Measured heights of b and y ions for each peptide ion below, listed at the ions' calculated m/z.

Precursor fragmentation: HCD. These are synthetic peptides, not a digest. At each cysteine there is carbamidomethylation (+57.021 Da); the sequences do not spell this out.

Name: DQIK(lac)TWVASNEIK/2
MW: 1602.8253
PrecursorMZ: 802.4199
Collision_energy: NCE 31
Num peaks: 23
147.113 97 y1
244.093 999 b2
260.197 84 y2
357.177 243 b3
389.239 28 y3
472.248 15 b7^2
503.282 42 y4
524.277 1 y9^2
557.293 54 b4
590.314 150 y5
608.304 3 b10^2
624.335 6 y10^2
658.341 33 b5
661.352 302 y6
680.877 3 y11^2
729.367 4 b12^2
760.420 167 y7
844.420 1 b6
943.488 2 b7
946.499 251 y8
1047.547 359 y9
1247.663 154 y10
1360.747 30 y11

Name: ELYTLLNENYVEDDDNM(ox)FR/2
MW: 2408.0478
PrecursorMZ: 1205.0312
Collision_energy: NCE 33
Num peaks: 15
175.119 434 y1
243.134 999 b2
322.187 232 y2
406.197 346 b3
507.245 414 b4
583.266 380 y4
620.329 137 b5
698.293 323 y5
813.320 295 y6
928.346 243 y7
1057.389 441 y8
1156.458 396 y9
1319.521 136 y10
1433.564 193 y11
1676.649 115 y13

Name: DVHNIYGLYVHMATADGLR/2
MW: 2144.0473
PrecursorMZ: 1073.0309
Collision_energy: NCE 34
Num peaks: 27
175.119 204 y1
288.203 25 y2
345.224 773 y3
352.162 772 b3
460.251 41 y4
466.204 999 b4
531.289 33 y5
579.289 353 b5
632.336 56 y6
703.373 126 y7
742.352 95 b6
783.890 38 y14^2
799.373 137 b7
834.414 184 y8
912.457 84 b8
965.983 49 y17^2
971.473 348 y9
1070.541 247 y10
1075.521 62 b9
1174.589 34 b10
1233.604 322 y11
1311.648 42 b11
1346.688 90 y12
1403.710 576 y13
1566.773 562 y14
1679.857 194 y15
1793.900 165 y16

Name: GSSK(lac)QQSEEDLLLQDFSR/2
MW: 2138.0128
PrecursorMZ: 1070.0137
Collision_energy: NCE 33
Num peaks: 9
145.061 141 b2
175.119 879 y1
409.219 999 y3
524.246 508 y4
652.305 684 y5
765.389 860 y6
878.473 361 y7
991.557 652 y8
1451.701 491 y12